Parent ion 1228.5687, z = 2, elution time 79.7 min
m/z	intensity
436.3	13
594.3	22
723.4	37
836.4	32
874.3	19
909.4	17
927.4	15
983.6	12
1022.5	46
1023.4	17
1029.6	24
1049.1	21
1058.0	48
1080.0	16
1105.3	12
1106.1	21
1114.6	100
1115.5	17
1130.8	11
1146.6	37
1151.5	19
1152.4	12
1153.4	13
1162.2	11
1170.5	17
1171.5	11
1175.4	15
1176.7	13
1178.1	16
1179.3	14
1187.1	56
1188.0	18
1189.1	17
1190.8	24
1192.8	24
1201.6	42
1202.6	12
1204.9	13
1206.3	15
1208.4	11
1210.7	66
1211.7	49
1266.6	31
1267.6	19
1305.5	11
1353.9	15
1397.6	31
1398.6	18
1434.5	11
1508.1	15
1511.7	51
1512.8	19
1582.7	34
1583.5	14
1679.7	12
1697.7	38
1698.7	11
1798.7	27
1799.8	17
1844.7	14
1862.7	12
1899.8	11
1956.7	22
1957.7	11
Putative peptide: VELGTGTTDANMDEWLEGTAFAK
Confidence: 0.99
Mods: none | Molecular formula: C106H162N26O39S | Theoretical neutral mass: 2455.1213 Da | Share of listed intensity explained: 57% | Bonds covered: 17 of 22 | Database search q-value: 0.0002 | Neutral mass: 2455.123 Da
Peak annotations: y4+ 436.3, y6+ +GT 594.3, y7+ +E 723.4, y8+ +L 836.4, y9+ +W 1022.5, y10+ +E 1151.5, y11+ +D 1266.6, y12+ +M 1397.6, y13+ +N 1511.7, y14+ +A 1582.7, y15+ +D 1697.7, y16+ +T 1798.7, y17+ +T 1899.8, y18+ +G 1956.7, y19++ +T 1029.6, y20++ +G 1058.0, y21++ +L 1114.6, b9+ 874.3, b13+ 1305.5, b14+ +E 1434.5, b17+ +WLE 1862.7, y15-H2O+ 1679.7, y20-H2O++ 1049.1, b10-H2O+ 927.4, b17-H2O+ 1844.7, y9+ isotope 1023.4, y10+ isotope 1152.4, y11+ isotope 1267.6, y12+ isotope 1398.6, y13+ isotope 1512.8, y14+ isotope 1583.5, y15+ isotope 1698.7, y16+ isotope 1799.8, y18+ isotope 1957.7

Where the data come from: The enzyme used for digestion was trypsin. Fragmentation mode: CID. Expect fragment mass errors of up to 0.5 m/z.